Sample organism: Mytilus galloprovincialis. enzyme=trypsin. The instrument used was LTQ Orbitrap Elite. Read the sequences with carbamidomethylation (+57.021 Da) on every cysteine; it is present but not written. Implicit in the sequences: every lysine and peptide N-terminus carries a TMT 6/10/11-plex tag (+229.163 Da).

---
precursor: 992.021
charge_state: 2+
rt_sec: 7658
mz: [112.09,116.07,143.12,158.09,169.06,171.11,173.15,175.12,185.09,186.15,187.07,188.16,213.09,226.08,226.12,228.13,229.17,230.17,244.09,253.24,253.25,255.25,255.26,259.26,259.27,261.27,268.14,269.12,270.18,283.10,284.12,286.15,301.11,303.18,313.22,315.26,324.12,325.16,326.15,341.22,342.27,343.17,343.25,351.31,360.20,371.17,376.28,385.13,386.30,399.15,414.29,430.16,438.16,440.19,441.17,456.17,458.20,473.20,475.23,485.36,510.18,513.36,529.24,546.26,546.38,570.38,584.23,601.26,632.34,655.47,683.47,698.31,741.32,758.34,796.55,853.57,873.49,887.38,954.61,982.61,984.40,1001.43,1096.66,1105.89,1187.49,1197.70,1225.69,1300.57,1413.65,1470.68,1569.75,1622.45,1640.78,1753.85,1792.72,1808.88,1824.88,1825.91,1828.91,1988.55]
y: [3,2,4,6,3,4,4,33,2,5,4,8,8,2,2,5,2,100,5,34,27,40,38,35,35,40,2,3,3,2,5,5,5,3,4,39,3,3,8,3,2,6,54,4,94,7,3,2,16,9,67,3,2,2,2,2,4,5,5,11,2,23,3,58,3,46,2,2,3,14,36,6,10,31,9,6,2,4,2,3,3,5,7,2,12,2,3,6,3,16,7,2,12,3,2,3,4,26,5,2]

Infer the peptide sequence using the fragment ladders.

The precursor sits at m/z 992.021 with charge 2+, so the neutral mass is 1982.027 Da.

y series, reading in from the C-terminus, initial value water plus a proton (19.018):
y1 175.12: +156.10 = R
y2 303.18: +128.06 = Q
y3 360.20: +57.02 = G
y4 475.23: +115.03 = D
y5 546.26: +71.03 = A
y7 758.34: +212.08 = possibly D + P (order not shown)
y8 887.38: +129.04 = E
y9 1001.43: +114.05 = N
y 1187.49: +186.06 = possibly W, or A + D, or E + G (order not shown)
y 1300.57: +113.08 = L/I
y 1470.68: +170.11 = possibly A + V, or G + L/I (order not shown)
y 1569.75: +99.07 = V
y 1640.78: +71.03 = A
Delta mass, final y ion to intact peptide (MH+): 342.25 = L/I with the terminal +229.16

b ladder (N-terminus first), start = proton (1.007):
b1 343.25: +342.24 = L/I with the terminal +229.16
b2 414.29: +71.04 = A
b3 513.36: +99.07 = V
b4 570.38: +57.02 = G
b5 683.47: +113.09 = L/I
b6 796.55: +113.08 = L/I
b7 853.57: +57.02 = G
b8 982.61: +129.04 = E
b9 1096.66: +114.05 = N
b10 1225.69: +129.03 = E

Reading, N- to C-terminus: LAVGLLGENE{212.08}ADGQR (unresolved stretches are given as masses). L is written for L/I.

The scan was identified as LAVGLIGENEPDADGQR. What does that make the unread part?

212.08 = PD (calculated 212.080)
Peptide mass: 1982.027 Da (calculated).

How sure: very high, 99%
Interpreted peaks:
112.09 → imm(R-NH3)
143.12 → int. AV-CO
158.09 → y1-NH3
169.06 → int. GE-H2O
171.11 → int. AV
175.12 → y1
185.09 → int. PD-CO
187.07 → int. GE
213.09 → int. PD
226.08 → int. EN-H2O
228.13 → int. AVG
230.17 → intact tag
244.09 → int. EN
270.18 → int. VGL
283.10 → int. GEN-H2O
284.12 → int. PDA
286.15 → y2-NH3
301.11 → int. GEN
303.18 → y2
315.26 → a1
341.22 → int. AVGL
343.17 → y3-NH3
343.25 → b1
360.20 → y3
386.30 → a2
399.15 → int. PDAD
414.29 → b2
430.16 → int. GENE
456.17 → int. NEPD
458.20 → y4-NH3
475.23 → y4
485.36 → a3
513.36 → b3
529.24 → y5-NH3
546.26 → y5
570.38 → b4
584.23 → int. PDADGQ
655.47 → a5
683.47 → b5
741.32 → y7-NH3
758.34 → y7
796.55 → b6
853.57 → b7
887.38 → y8
954.61 → a8
982.61 → b8
984.40 → y9-NH3
1001.43 → y9
1096.66 → b9
1187.49 → y11
1197.70 → a10
1225.69 → b10
1300.57 → y12
1470.68 → y14
1569.75 → y15
1640.78 → y16